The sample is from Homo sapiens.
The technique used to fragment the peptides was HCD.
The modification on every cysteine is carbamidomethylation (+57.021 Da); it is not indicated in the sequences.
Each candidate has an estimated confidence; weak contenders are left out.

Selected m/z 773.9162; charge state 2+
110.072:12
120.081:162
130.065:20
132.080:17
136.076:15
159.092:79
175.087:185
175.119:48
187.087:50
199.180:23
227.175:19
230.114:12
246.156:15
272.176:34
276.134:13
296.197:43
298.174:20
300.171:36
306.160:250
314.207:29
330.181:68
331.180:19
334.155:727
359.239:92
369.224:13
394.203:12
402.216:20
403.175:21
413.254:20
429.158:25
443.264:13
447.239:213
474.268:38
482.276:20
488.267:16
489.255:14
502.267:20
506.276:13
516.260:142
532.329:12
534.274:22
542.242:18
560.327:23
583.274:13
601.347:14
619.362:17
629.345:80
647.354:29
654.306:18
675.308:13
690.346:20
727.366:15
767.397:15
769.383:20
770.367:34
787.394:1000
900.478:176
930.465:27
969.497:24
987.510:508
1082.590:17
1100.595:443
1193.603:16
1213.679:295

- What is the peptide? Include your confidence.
  FWILSIPSEDIAR
Certainty: secure
Could also be: none in contention

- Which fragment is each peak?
  * 120.081 = imm. F
* 159.092 = imm. W
* 175.119 = y(1)
* 199.180 = int(IL-CO)
* 227.175 = int(IL)
* 246.156 = y(2)
* 272.176 = int(WI-CO)
* 296.197 = int(ILS-H2O)
* 298.174 = int(SIP)
* 300.171 = int(WI)
* 306.160 = a(2)
* 314.207 = int(ILS)
* 334.155 = b(2)
* 359.239 = y(3)
* 394.203 = y(7)++
* 413.254 = int(WIL)
* 447.239 = b(3)
* 474.268 = y(4)
* 532.329 = a(4)
* 542.242 = int(PSEDI)
* 560.327 = b(4)
* 619.362 = a(5)
* 629.345 = b(5)-H2O
* 647.354 = b(5)
* 690.346 = y(6)
* 769.383 = y(7)-H2O
* 770.367 = y(7)-NH3
* 787.394 = y(7)
* 900.478 = y(8)
* 969.497 = y(9)-H2O
* 987.510 = y(9)
* 1082.590 = y(10)-H2O
* 1100.595 = y(10)
* 1213.679 = y(11)

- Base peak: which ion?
  The peak at m/z 787.394 belongs to y(7), i.e. the last 7 residues (PSEDIAR), charge 1+.

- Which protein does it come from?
  tRNA (guanine(10)-N(2))-methyltransferase TRMT11 (TRMT11, Q7Z4G4), residues 49 to 61.